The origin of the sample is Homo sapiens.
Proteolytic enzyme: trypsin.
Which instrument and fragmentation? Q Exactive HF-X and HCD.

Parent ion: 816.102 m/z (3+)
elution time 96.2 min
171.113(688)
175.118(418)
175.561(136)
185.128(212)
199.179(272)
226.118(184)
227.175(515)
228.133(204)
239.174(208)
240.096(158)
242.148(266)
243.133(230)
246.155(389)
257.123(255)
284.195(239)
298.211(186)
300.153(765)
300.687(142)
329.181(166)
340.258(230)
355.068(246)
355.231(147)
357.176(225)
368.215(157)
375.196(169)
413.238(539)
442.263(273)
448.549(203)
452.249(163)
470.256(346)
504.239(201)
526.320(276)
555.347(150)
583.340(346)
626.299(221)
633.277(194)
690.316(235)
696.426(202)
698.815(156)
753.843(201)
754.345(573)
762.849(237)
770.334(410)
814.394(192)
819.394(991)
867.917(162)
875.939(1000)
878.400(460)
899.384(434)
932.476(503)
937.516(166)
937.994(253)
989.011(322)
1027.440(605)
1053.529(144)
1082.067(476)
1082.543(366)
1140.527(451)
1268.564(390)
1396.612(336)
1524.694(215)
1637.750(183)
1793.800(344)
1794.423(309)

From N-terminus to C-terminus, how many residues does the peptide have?
The peptide has 21 residues.

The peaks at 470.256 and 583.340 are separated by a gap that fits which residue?
The spacing comes out at 113.084. That corresponds to leucine or isoleucine (L/I), residue mass 113.084.

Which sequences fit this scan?
GLLGELILLQQQIQEHEEEAR
Match confidence: 99%

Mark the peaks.
171.113 (b2), 175.118 (y1), 199.179 (LL-CO internal), 227.175 (LL internal), 242.148 (LQ internal), 243.133 (EL internal), 246.155 (y2), 257.123 (QQ internal), 284.195 (b3), 300.153 (LGE internal), 340.258 (LIL internal), 355.231 (LLQ internal), 375.196 (y3), 413.238 (LLGE internal), 442.263 (a5), 452.249 (b5-H2O), 470.256 (b5), 504.239 (y4), 555.347 (a6), 583.340 (b6), 633.277 (y5), 690.316 (y11-NH3^2), 696.426 (b7), 698.815 (y11^2), 753.843 (y12-H2O^2), 754.345 (y12-NH3^2), 762.849 (y12^2), 770.334 (y6), 819.394 (y13^2), 875.939 (y14^2), 899.384 (y7), 932.476 (y15^2), 989.011 (y16^2), 1027.440 (y8), 1053.529 (y17^2), 1082.067 (y18^2), 1140.527 (y9), 1268.564 (y10), 1396.612 (y11), 1524.694 (y12), 1637.750 (y13)